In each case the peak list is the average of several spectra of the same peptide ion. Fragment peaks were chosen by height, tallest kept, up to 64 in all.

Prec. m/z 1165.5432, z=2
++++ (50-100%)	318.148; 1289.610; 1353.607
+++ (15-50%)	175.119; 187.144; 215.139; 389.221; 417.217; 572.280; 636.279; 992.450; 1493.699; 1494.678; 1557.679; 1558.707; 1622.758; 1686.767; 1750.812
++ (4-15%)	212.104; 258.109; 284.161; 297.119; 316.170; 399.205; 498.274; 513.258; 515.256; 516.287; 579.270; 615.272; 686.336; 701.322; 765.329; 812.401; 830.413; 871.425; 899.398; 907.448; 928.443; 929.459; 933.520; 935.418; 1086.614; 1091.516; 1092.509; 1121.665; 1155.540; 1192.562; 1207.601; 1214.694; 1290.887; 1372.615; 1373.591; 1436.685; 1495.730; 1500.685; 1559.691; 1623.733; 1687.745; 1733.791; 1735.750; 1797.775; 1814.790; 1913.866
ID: TLCVVQEGFPTYGGLEGGAM(ox)ER
P(correct): 99%
Formula: C100H156N26O34S2; Monoisotopic mass: 2329.0719 Da; Bonds covered: 14 of 21; Protein match: Tryptophanase (tnaA, P0A853); Protein's organism: Escherichia coli; Stretches of unproven order: T1-L2, P10-Y12, G14-L15, G18-E21
Ions assigned:
  175.12 y1
  579.27 y5
  636.28 y6
  765.33 y7
  935.42 y9
  992.45 y10
  1353.61 y13
  1500.69 y14
  1557.68 y15
  1686.77 y16
  1814.79 y17
  1913.87 y18
  215.14 b2
  318.15 b3
  417.22 b4
  516.29 b5
  830.41 b8
  515.26 y5-CH4SO
  572.28 y6-CH4SO
  701.32 y7-CH4SO
  871.43 y9-CH4SO
  928.44 y10-CH4SO
  1091.52 y11-CH4SO
  1192.56 y12-CH4SO
  1289.61 y13-CH4SO
  1436.69 y14-CH4SO
  1493.70 y15-CH4SO
  1622.76 y16-CH4SO
  1750.81 y17-CH4SO
  1797.78 y17-NH3
  899.40 y17-NH3++
  399.21 b4-H2O
  498.27 b5-H2O
  812.40 b8-H2O
  1733.79 b17-H2O
  187.14 a2
  389.22 a4
  258.11 int. QE
  316.17 int. LCV
  929.46 y10-CH4SO M+1
  1092.51 y11-CH4SO M+1
  1494.68 y15-CH4SO M+1
  1558.71 y15 M+1
  1559.69 y15 M+2
  1687.75 y16 M+1

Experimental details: Source organism: Escherichia coli. Precursors were fragmented using HCD.